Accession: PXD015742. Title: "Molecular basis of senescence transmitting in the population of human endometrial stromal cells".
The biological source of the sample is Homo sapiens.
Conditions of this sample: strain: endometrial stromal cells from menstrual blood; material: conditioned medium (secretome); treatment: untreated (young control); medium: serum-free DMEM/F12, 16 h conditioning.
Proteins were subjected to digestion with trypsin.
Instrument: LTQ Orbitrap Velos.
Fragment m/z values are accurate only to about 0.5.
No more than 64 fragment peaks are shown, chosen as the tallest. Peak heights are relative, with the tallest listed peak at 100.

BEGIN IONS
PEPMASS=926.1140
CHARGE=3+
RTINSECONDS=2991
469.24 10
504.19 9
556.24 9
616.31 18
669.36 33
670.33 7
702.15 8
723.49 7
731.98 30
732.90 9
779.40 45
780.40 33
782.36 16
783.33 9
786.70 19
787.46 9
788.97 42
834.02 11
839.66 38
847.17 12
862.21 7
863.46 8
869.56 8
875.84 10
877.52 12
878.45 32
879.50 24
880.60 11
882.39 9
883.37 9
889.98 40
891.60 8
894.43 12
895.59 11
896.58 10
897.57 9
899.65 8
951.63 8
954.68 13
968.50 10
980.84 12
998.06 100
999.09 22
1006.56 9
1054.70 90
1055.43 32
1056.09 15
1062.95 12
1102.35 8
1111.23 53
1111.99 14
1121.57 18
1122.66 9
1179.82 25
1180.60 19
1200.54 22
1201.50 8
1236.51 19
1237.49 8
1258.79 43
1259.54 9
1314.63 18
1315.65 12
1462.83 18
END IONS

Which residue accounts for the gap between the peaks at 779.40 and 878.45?
For a gap of 99.05, the match is valine (V), with residue mass 99.07.

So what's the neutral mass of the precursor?
Applying (m/z − 1.00728) × 3 yields 2775.320 Da.

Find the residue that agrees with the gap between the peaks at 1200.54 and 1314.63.
Observed 114.09, residue mass 114.04, matched to asparagine (N).

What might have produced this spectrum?
1. FISAHLISESDNPEDDKVYFFFR | 99%

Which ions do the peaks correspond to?
469.24 -> y3 +FFR, 616.31 -> y4 +F, 779.40 -> y5 +Y, 878.45 -> y6 +V, 1006.56 -> y7 +K, 1121.57 -> y8 +D, 1236.51 -> y9 +D, 1462.83 -> y11 +PE, 731.98 -> y11++, 788.97 -> y12++ +N, 889.98 -> y14++ +SD, 954.68 -> y15++ +E, 998.06 -> y16++ +S, 1054.70 -> y17++ +I, 1111.23 -> y18++ +L, 1179.82 -> y19++ +H, 786.70 -> y19+++, 1258.79 -> y21++ +SA, 839.66 -> y21+++, 556.24 -> b5, 669.36 -> b6 +L, 782.36 -> b7 +I, 869.56 -> b8 +S, 1200.54 -> b11 +ESD, 1314.63 -> b12 +N, 670.33 -> b6 13C, 783.33 -> b7 13C, 1122.66 -> y8 13C, 1201.50 -> b11 13C, 1237.49 -> y9 13C, 1315.65 -> b12 13C

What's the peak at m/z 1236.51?
Identity of m/z 1236.51: y9 - the last 9 residues (DDKVYFFFR), charge 1+.